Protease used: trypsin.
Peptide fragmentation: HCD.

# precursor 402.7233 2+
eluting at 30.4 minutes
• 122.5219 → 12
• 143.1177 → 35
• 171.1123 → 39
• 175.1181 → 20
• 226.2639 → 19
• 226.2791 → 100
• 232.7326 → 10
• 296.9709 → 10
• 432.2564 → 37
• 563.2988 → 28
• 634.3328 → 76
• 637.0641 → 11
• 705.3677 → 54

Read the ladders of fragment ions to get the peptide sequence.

Precursor record: m/z 402.7233 | charge 2+ | neutral mass 803.432 Da.

From the C-terminus, the y series, with water plus one proton (19.018) as its origin:
y1 175.1181: +156.1003 = R
y 432.2564: +257.1383 = possibly E + K, or R + T
y 563.2988: +131.0424 = M
y 634.3328: +71.0340 = A
y 705.3677: +71.0349 = A
The last y ion falls 99.07 short of MH+, which corresponds to V

Combined: VAAM[257.1383]R. These steps give only the mass of each gap.

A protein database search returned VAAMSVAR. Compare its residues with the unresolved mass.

SVA accounts for the 257.1383 gap (calc. 257.138).
Its calculated mass is 803.432 Da, and the precursor gives 803.432.

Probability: 0.99
Peak identities:
y1 175.1181
y4 432.2564
y5 563.2988
y6 634.3328
y7 705.3677
b2 171.1123
a2 143.1177